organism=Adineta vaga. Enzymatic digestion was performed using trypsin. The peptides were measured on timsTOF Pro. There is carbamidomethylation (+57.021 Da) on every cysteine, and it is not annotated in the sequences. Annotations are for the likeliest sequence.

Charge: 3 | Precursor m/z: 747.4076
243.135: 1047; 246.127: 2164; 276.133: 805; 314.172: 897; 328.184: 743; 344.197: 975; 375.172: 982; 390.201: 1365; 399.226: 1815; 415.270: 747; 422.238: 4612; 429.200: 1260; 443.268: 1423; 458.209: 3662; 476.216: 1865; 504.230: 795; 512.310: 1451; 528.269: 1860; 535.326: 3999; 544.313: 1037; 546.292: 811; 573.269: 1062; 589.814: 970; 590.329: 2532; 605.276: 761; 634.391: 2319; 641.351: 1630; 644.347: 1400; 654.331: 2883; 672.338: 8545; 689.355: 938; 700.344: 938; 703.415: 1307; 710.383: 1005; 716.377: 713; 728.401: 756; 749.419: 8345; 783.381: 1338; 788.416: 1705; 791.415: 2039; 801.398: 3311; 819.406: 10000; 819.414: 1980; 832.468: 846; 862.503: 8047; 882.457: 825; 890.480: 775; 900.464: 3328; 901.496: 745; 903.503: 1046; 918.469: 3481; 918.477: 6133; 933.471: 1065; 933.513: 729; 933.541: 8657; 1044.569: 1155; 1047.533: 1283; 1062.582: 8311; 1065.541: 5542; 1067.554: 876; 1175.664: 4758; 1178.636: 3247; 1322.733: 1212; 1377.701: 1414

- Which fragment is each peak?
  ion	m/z
internal-LE	243.135
a2	246.127
internal-FQ	276.133
internal-LEA	314.172
internal-IDV	328.184
internal-PVF	344.197
b3	375.172
internal-FLE	390.201
internal-TTPV	399.226
y3	422.238
internal-EAID	429.200
internal-PVFV	443.268
b4-H2O	458.209
b4	476.216
y4	535.326
b5	573.269
internal-PVFVF	590.329
y5	634.391
a6	644.347
b6-H2O	654.331
b6	672.338
internal-PVFVFL	703.415
y6	749.419
a7	791.415
b7-H2O	801.398
b7	819.406
y7	862.503
a8	890.480
b8-H2O	900.464
b8	918.477
y8	933.541
y9-H2O	1044.569
b9-H2O	1047.533
y9	1062.582
b9	1065.541
y10	1175.664
b10	1178.636
y11	1322.733

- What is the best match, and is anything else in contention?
  #1 CITTPVFVFLEAIDVLFQK	firm

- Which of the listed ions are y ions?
  y3, y4, y5, y6, y7, y8, y9, y10 and y11.

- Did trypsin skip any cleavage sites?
  Missed sites: 0.